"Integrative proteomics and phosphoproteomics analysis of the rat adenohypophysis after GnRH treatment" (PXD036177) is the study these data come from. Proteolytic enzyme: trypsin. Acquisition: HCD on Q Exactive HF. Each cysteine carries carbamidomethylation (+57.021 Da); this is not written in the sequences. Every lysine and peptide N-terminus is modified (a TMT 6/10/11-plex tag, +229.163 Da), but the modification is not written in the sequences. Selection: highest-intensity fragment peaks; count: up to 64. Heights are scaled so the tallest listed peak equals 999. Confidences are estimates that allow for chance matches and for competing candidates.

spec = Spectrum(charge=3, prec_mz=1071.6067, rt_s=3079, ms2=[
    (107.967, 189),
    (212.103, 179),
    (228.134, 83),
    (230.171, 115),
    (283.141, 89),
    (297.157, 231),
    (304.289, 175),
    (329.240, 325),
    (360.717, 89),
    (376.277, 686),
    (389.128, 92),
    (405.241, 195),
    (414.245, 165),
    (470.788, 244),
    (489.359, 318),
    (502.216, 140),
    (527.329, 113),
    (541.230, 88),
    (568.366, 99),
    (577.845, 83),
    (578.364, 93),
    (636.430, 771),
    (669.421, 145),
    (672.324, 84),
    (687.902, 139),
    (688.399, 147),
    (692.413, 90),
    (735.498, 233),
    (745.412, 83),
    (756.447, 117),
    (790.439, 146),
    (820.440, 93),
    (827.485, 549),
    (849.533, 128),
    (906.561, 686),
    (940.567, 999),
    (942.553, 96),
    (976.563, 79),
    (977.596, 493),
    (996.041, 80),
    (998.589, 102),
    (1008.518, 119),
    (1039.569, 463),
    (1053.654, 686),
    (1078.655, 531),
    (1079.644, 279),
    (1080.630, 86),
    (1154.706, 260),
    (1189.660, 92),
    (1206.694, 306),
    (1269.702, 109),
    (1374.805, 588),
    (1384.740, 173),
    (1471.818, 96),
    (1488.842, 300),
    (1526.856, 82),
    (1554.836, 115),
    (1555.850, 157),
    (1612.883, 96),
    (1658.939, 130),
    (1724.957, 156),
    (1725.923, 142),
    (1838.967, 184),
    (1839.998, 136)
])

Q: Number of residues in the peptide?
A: 28 residues long.

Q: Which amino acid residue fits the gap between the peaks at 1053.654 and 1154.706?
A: Here the gap is 101.052, a match for threonine (T) with its residue mass of 101.048.

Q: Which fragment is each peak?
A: 376.277 is y1; 489.359 is y2; 636.430 is y3; 735.498 is y4; 849.533 is y5; 906.561 is y6; 977.596 is y7; 1078.655 is y8; 1206.694 is y9; 1374.805 is y11; 687.902 is y11++; 1488.842 is y12; 1658.939 is y14; 329.240 is b1; 568.366 is b4; 669.421 is b5; 756.447 is b6; 827.485 is b7; 940.567 is b8; 1053.654 is b9; 1154.706 is b10; 1384.740 is b12; 1554.836 is b14; 1724.957 is b16; 1189.660 is y9-NH3; 1471.818 is y12-NH3; 1526.856 is a14; 212.103 is internal NP; 228.134 is internal IN; 283.141 is internal NPA; 297.157 is internal PAQ; 389.128 is internal TN(deam)DG; 230.171 is cleaved tag; 688.399 is y11++ isotope; 1555.850 is b14 isotope

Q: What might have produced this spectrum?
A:
1) VPAATSAIITN(deam)DGIGINPAQTAGNVFLK - 0.95